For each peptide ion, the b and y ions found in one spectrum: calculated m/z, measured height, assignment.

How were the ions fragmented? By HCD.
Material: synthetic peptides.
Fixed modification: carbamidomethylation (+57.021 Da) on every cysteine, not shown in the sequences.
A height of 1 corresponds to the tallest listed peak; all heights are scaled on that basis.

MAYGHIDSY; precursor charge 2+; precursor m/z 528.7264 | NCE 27
> m/z = 182.081 relInt = 0.44 id = y1
> m/z = 203.085 relInt = 0.57 id = b2
> m/z = 269.113 relInt = 0.26 id = y2
> m/z = 384.140 relInt = 0.02 id = y3
> m/z = 394.673 relInt = 0.04 id = b7++
> m/z = 427.688 relInt = 0.06 id = y7++
> m/z = 438.189 relInt = 0.03 id = b8++
> m/z = 463.206 relInt = 0.03 id = y8++
> m/z = 497.224 relInt = 0.03 id = y4
> m/z = 560.229 relInt = 0.13 id = b5
> m/z = 634.283 relInt = 0.16 id = y5
> m/z = 691.305 relInt = 0.29 id = y6
> m/z = 788.340 relInt = 0.22 id = b7
> m/z = 854.368 relInt = 1.00 id = y7
> m/z = 875.372 relInt = 0.23 id = b8
> m/z = 925.405 relInt = 0.81 id = y8

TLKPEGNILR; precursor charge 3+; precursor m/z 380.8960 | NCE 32
> m/z = 175.119 relInt = 0.68 id = y1
> m/z = 215.139 relInt = 0.11 id = b2
> m/z = 288.203 relInt = 0.77 id = y2
> m/z = 399.727 relInt = 0.30 id = y7++
> m/z = 401.287 relInt = 0.32 id = y3
> m/z = 463.775 relInt = 0.18 id = y8++
> m/z = 515.330 relInt = 0.14 id = y4
> m/z = 569.329 relInt = 0.02 id = b5
> m/z = 572.352 relInt = 0.35 id = y5
> m/z = 626.351 relInt = 0.06 id = b6
> m/z = 701.394 relInt = 0.27 id = y6
> m/z = 740.394 relInt = 0.04 id = b7
> m/z = 798.447 relInt = 1.00 id = y7

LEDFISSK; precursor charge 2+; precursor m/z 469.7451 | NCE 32
> m/z = 147.113 relInt = 0.12 id = y1
> m/z = 234.145 relInt = 0.22 id = y2
> m/z = 243.134 relInt = 0.37 id = b2
> m/z = 321.177 relInt = 0.72 id = y3
> m/z = 358.161 relInt = 0.11 id = b3
> m/z = 434.261 relInt = 0.24 id = y4
> m/z = 505.229 relInt = 0.04 id = b4
> m/z = 581.329 relInt = 0.28 id = y5
> m/z = 696.356 relInt = 1.00 id = y6
> m/z = 825.399 relInt = 0.61 id = y7

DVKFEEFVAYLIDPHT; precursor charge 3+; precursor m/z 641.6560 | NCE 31
> m/z = 215.103 relInt = 0.02 id = b2
> m/z = 257.124 relInt = 0.21 id = y2
> m/z = 343.198 relInt = 0.02 id = b3
> m/z = 348.190 relInt = 0.07 id = y6++
> m/z = 354.177 relInt = 1.00 id = y3
> m/z = 374.679 relInt = 0.01 id = b6++
> m/z = 429.721 relInt = 0.02 id = y7++
> m/z = 448.213 relInt = 0.05 id = b7++
> m/z = 469.204 relInt = 0.14 id = y4
> m/z = 490.266 relInt = 0.03 id = b4
> m/z = 497.748 relInt = 0.06 id = b8++
> m/z = 533.266 relInt = 0.04 id = b9++
> m/z = 582.288 relInt = 0.25 id = y5
> m/z = 619.309 relInt = 0.03 id = b5
> m/z = 695.372 relInt = 0.19 id = y6
> m/z = 748.351 relInt = 0.14 id = b6
> m/z = 858.436 relInt = 0.13 id = y7
> m/z = 895.420 relInt = 0.22 id = b7
> m/z = 929.473 relInt = 0.10 id = y8
> m/z = 994.488 relInt = 0.06 id = b8
> m/z = 1065.525 relInt = 0.12 id = b9
> m/z = 1228.589 relInt = 0.04 id = b10

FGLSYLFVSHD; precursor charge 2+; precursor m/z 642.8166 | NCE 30
> m/z = 205.097 relInt = 0.75 id = b2
> m/z = 271.104 relInt = 0.63 id = y2
> m/z = 318.181 relInt = 0.24 id = b3
> m/z = 358.136 relInt = 0.86 id = y3
> m/z = 405.213 relInt = 0.14 id = b4
> m/z = 457.204 relInt = 0.45 id = y4
> m/z = 568.277 relInt = 0.08 id = b5
> m/z = 604.273 relInt = 0.91 id = y5
> m/z = 681.361 relInt = 0.04 id = b6
> m/z = 717.357 relInt = 0.71 id = y6
> m/z = 880.420 relInt = 0.60 id = y7
> m/z = 967.452 relInt = 1.00 id = y8
> m/z = 1080.536 relInt = 0.17 id = y9
> m/z = 1137.557 relInt = 0.34 id = y10

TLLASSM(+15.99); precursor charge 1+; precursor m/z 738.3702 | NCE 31
> m/z = 166.053 relInt = 0.69 id = y1
> m/z = 215.139 relInt = 0.97 id = b2
> m/z = 253.085 relInt = 0.70 id = y2
> m/z = 328.223 relInt = 1.00 id = b3
> m/z = 340.117 relInt = 0.63 id = y3
> m/z = 399.260 relInt = 0.30 id = b4
> m/z = 411.154 relInt = 0.35 id = y4
> m/z = 524.238 relInt = 0.26 id = y5

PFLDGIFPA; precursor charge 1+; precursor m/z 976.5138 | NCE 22
> m/z = 187.108 relInt = 0.03 id = y2
> m/z = 334.176 relInt = 0.06 id = y3
> m/z = 358.213 relInt = 0.08 id = b3
> m/z = 473.239 relInt = 0.24 id = b4
> m/z = 530.261 relInt = 0.10 id = b5
> m/z = 643.345 relInt = 0.56 id = b6
> m/z = 790.413 relInt = 1.00 id = b7
> m/z = 887.466 relInt = 0.05 id = b8

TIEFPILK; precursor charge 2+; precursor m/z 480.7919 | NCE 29
> m/z = 147.113 relInt = 0.14 id = y1
> m/z = 215.139 relInt = 0.49 id = b2
> m/z = 260.197 relInt = 0.24 id = y2
> m/z = 344.182 relInt = 0.08 id = b3
> m/z = 470.334 relInt = 0.65 id = y4
> m/z = 617.402 relInt = 0.32 id = y5
> m/z = 746.445 relInt = 1.00 id = y6
> m/z = 859.529 relInt = 0.03 id = y7